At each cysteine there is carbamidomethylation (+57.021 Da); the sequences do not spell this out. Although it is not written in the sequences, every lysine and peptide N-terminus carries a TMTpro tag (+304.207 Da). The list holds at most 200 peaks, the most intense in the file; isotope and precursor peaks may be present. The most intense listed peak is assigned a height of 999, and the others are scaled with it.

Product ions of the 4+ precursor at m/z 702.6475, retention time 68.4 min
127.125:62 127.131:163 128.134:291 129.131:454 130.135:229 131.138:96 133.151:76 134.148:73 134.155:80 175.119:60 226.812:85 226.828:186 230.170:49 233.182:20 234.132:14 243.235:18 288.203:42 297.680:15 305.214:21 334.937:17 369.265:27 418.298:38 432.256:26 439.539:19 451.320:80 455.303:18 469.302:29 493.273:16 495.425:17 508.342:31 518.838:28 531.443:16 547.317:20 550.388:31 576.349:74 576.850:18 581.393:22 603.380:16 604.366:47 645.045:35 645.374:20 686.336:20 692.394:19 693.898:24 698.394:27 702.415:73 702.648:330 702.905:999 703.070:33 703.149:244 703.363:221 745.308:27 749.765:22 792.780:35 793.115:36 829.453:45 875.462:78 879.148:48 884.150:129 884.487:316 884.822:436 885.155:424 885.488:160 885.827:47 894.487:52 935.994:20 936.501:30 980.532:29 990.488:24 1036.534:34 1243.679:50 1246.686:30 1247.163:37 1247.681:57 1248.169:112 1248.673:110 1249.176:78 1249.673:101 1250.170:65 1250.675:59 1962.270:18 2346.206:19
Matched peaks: 175.119 [y1+ +R] | 432.256 [y4+ +VAS] | 875.462 [y8+] | 990.488 [y9+ +D] | 935.994 [y14++] | 369.265 [b1++ +K] | 469.302 [b3++ +AE] | 518.838 [b4++ +V] | 576.349 [b5++ +D] | 645.045 [b9+++] | 749.765 [b12+++ +SLN] | 792.780 [b13+++ +E] | 698.394 [p-NH3++++] | 702.648 [p++++] | 305.214 [cleaved tag] | 127.125 [reporter ion] | 127.131 [reporter ion] | 128.134 [reporter ion] | 129.131 [reporter ion] | 130.135 [reporter ion] | 131.138 [reporter ion] | 133.151 [reporter ion] | 134.148 [reporter ion] | 134.155 [reporter ion] | 576.850 [b5++ 13C] | 645.374 [b9+++ 13C] | 702.905 [p++++ 13C] | 793.115 [b13+++ 13C] | 936.501 [y14++ 13C]
Likeliest peptide: KAEVDSFKDSLNEVASR
ID confidence: confident, 99%
Modifications: only the fixed ones | Elemental formula: C104[13C]21H206N26[15N]6O39 | Mass error: -1.3 ppm | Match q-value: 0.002 | Taxon: Bdellovibrio bacteriovorus | Order not fixed by the main ion series: A2-E3, S6-K8, S10-N12, V14-S16

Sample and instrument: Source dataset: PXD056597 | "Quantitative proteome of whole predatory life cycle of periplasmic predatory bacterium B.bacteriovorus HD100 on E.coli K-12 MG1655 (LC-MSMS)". Sample: Bdellovibrio bacteriovorus HD100. Sample details: strain: HD100 and K-12 MG1655; material: cell pellet; genotype: wild type; medium: Ca/HEPES buffer. The digesting enzyme was trypsin. The data come from Orbitrap Fusion Lumos.